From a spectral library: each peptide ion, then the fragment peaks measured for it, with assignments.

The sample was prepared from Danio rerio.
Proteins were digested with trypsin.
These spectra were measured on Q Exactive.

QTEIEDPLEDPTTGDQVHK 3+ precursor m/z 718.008
155.081 : 21%
173.092 : 20%
173.128 : 26%
175.118 : 51%
180.102 : 18%
183.148 : 36%
185.091 : 40%
197.128 : 17%
199.107 : 15%
199.180 : 23%
201.122 : 48%
211.143 : 17%
213.086 : 30% <b2-NH3>
215.138 : 27%
228.133 : 18%
229.118 : 25%
230.113 : 16% <b2>
235.143 : 21%
243.133 : 23%
244.166 : 27%
245.076 : 16%
258.108 : 22%
261.125 : 18%
266.160 : 18% <y2-H2O>
284.122 : 21%
284.170 : 22% <y2>
300.154 : 23% <int PTT>
318.144 : 27%
324.119 : 16%
326.169 : 24% <int DPL>
342.129 : 20% <b3-NH3>
350.135 : 17%
455.213 : 51% <b4-NH3>
491.750 : 27% <y9++>
500.247 : 19%
653.274 : 18%
660.369 : 19%
683.345 : 25% <y6>
686.348 : 15%
698.297 : 56% <b6-H2O>
708.839 : 16%
716.308 : 27% <b6>
724.361 : 24%
739.328 : 39%
775.396 : 32%
784.387 : 34% <y7>
799.429 : 25%
805.415 : 21%
806.422 : 21%
839.396 : 30%
885.442 : 28% <y8>
888.471 : 21%
915.408 : 19%
931.482 : 35%
952.470 : 19%
964.478 : 16% <y9-H2O>
982.490 : 100% <y9>
1027.539 : 26%
1063.544 : 29%
1097.525 : 35% <y10>
1098.554 : 30%
1171.588 : 21%
1226.565 : 23% <y11>
1236.599 : 15%
Confidence: very strong, 99%

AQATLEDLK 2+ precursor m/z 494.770
69.173 : 23%
70.066 : 19%
72.081 : 38%
74.061 : 6% <T immonium>
84.045 : 30% <E-H2O immonium>
84.081 : 17% <K-NH3 immonium>
86.097 : 100% <L/I immonium>
89.071 : 53%
101.071 : 8% <Q immonium>
102.055 : 54% <E immonium>
110.071 : 14%
120.081 : 35%
129.066 : 6%
129.102 : 30% <y1-H2O>
130.086 : 13% <y1-NH3>
136.075 : 22%
147.113 : 29% <y1>
155.081 : 7%
159.091 : 10%
166.050 : 13%
171.149 : 18%
175.119 : 36%
183.076 : 43% <b2-NH3>
187.144 : 5%
197.128 : 51%
200.103 : 58% <b2>
201.123 : 9%
215.138 : 59%
218.149 : 11%
225.123 : 18%
241.081 : 13%
243.133 : 14%
259.091 : 14%
260.196 : 29% <y2>
268.165 : 6%
271.139 : 7% <b3>
286.150 : 8%
302.084 : 9%
303.177 : 23%
319.110 : 29%
332.193 : 6%
354.165 : 10%
358.160 : 10% <int LED>
375.223 : 12% <y3>
416.260 : 22%
450.245 : 11% <y8-H2O++>
464.710 : 7%
465.203 : 8%
466.180 : 13%
487.299 : 38%
504.265 : 11% <y4>
512.235 : 6%
530.245 : 6%
598.324 : 5%
605.283 : 8%
616.340 : 30%
642.325 : 8%
696.397 : 5%
718.397 : 17% <y6>
727.369 : 11%
745.382 : 40%
789.433 : 36% <y7>
791.359 : 11%
900.463 : 6% <y8-NH3>
Confidence: very strong, 99%

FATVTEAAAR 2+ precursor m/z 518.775
72.081 : 31% <V immonium>
74.060 : 9% <T immonium>
84.045 : 15% <E-H2O immonium>
84.081 : 8%
86.097 : 52%
101.071 : 5%
102.055 : 19% <E immonium>
110.071 : 9%
112.050 : 4%
120.081 : 100% <F immonium>
129.102 : 13%
130.086 : 4%
136.075 : 4%
143.118 : 18%
147.112 : 9%
155.117 : 9%
158.092 : 4% <y1-NH3>
171.112 : 6%
173.092 : 5% <int AT>
173.128 : 37% <int TV-CO>
175.118 : 26% <y1>
183.112 : 6% <int TV-H2O>
187.144 : 7%
191.117 : 53% <a2>
197.128 : 20%
199.179 : 6%
201.123 : 21% <int TV>
203.066 : 4%
215.138 : 35%
219.112 : 46% <b2>
225.123 : 11%
226.154 : 4%
231.097 : 4% <int TE>
241.081 : 5%
243.133 : 11%
246.155 : 5% <y2>
301.660 : 4%
302.149 : 22% <b3-H2O>
317.192 : 7% <y3>
318.122 : 4%
320.159 : 18% <b3>
335.148 : 12%
358.182 : 6%
373.222 : 12%
379.197 : 5%
388.229 : 28% <y4>
400.715 : 13% <y8-H2O++>
436.233 : 8% <y9-H2O++>
448.232 : 5%
473.208 : 8%
535.263 : 16%
574.292 : 4%
586.293 : 12%
602.310 : 8%
618.318 : 96% <y6>
646.296 : 4%
664.304 : 14%
685.360 : 4%
717.386 : 27% <y7>
774.398 : 4%
793.349 : 11%
818.434 : 47% <y8>
871.457 : 4% <y9-H2O>
889.468 : 12% <y9>
Confidence: very strong, 99%

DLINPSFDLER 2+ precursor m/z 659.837
101.071 : 8%
102.055 : 8% <E immonium>
110.072 : 12%
120.081 : 32% <F immonium>
129.066 : 4%
129.102 : 17%
130.086 : 8%
136.076 : 14%
141.102 : 4%
143.118 : 4%
147.113 : 13%
157.133 : 11%
169.134 : 4%
173.092 : 4%
173.129 : 18%
175.119 : 25% <y1>
183.113 : 7%
185.128 : 9%
185.165 : 5%
187.144 : 9%
197.129 : 5%
199.181 : 7% <int LI-CO>
200.139 : 7% <int IN-CO>
201.088 : 8%
201.123 : 74% <a2>
212.104 : 5% <int NP>
213.087 : 3%
213.160 : 4%
215.139 : 10% <int LE-CO>
221.128 : 4%
227.176 : 4% <int LI>
228.135 : 13% <int IN>
229.118 : 54% <b2>
243.133 : 5% <int LE>
258.144 : 6%
275.172 : 4%
291.070 : 4%
296.197 : 3%
304.162 : 6% <y2>
324.191 : 4% <b3-H2O>
342.203 : 10% <b3>
362.108 : 3%
417.246 : 19% <y3>
432.218 : 13% <y7++>
447.188 : 3% <int PSFD>
472.209 : 6%
475.224 : 3%
532.274 : 7% <y4>
679.342 : 9% <y5>
689.354 : 5%
693.356 : 4%
733.399 : 4%
766.374 : 13% <y6>
803.426 : 4%
846.402 : 3% <y7-NH3>
860.455 : 4%
863.426 : 100% <y7>
902.511 : 7%
904.460 : 4%
960.441 : 6% <y8-NH3>
977.468 : 49% <y8>
988.436 : 4%
1090.555 : 10% <y9>
1101.513 : 4%
Confidence: very strong, 99%